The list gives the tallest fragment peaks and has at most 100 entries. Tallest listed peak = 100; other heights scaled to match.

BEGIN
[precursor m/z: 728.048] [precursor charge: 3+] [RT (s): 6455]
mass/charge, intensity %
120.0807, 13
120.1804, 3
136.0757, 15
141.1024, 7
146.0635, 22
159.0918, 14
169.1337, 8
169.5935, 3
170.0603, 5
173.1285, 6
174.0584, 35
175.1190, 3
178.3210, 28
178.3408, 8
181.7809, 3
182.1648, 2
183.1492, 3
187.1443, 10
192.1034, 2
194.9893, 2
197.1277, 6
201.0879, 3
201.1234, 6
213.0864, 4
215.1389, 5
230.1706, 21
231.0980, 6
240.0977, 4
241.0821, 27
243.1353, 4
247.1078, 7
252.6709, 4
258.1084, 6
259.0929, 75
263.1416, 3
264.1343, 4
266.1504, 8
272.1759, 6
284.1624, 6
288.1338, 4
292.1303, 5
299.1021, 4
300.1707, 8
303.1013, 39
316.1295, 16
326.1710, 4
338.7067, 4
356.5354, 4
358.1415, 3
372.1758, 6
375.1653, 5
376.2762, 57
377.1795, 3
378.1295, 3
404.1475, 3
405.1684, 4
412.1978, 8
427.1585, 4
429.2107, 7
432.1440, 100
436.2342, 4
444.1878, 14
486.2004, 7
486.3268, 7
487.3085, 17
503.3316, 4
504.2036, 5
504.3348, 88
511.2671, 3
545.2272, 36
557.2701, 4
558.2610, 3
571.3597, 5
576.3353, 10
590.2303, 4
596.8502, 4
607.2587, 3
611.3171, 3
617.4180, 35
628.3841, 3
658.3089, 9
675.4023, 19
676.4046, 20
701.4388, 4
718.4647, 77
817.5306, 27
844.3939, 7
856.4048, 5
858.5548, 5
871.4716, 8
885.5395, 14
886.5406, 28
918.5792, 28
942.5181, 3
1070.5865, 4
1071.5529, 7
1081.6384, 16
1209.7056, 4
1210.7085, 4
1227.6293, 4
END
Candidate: (ac)-MEELIWEQYTVTLQK(tmt)
Confidence in the match: 0.99
Molecular formula: C97[13C]4H157N20[15N]O30S; Explained intensity: 72%; Bond coverage: 14 of 14; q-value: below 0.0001; Protein: Tight junction protein 2 (TJP2, Q9UDY2); Position in protein: 24-38
Fragment annotation: [(432.1440, "b3"), (504.3348, "y2"), (718.4647, "y4"), (259.0929, "int EE"), (376.2762, "y1"), (303.1013, "b2"), (545.2272, "b4"), (174.0584, "b1"), (617.4180, "y3"), (918.5792, "y6"), (241.0821, "int EE-H2O"), (817.5306, "y5"), (146.0635, "a1"), (230.1706, "tag ion"), (487.3085, "y2-NH3"), (316.1295, "int WE"), (1081.6384, "y7"), (136.0757, "immonium Y"), (444.1878, "int WEQ"), (159.0918, "immonium W"), (187.1443, "int TL-CO"), (658.3089, "b5"), (300.1707, "int IW"), (486.3268, "y2-H2O"), (844.3939, "b6"), (429.2107, "int IWE"), (231.0980, "int EE-CO"), (197.1277, "int TL-H2O"), (201.1234, "int TV"), (372.1758, "int EEL"), (272.1759, "int IW-CO"), (173.1285, "int TV-CO"), (258.1084, "int EQ"), (215.1389, "int TL"), (292.1303, "int QY"), (264.1343, "int QY-CO"), (557.2701, "int IWEQ"), (252.6709, "y2++"), (1210.7085, "y8 M+1"), (288.1338, "int WE-CO"), (1209.7056, "y8"), (240.0977, "int EQ-H2O"), (243.1353, "int EL"), (701.4388, "y4-NH3"), (404.1475, "a3")]

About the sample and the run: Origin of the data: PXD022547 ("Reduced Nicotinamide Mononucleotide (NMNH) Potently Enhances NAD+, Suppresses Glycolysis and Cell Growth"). Derived from Homo sapiens. The sample: material: cultured cells. The digestion used trypsin. MS/MS on Orbitrap Fusion Lumos, fragmentation by HCD.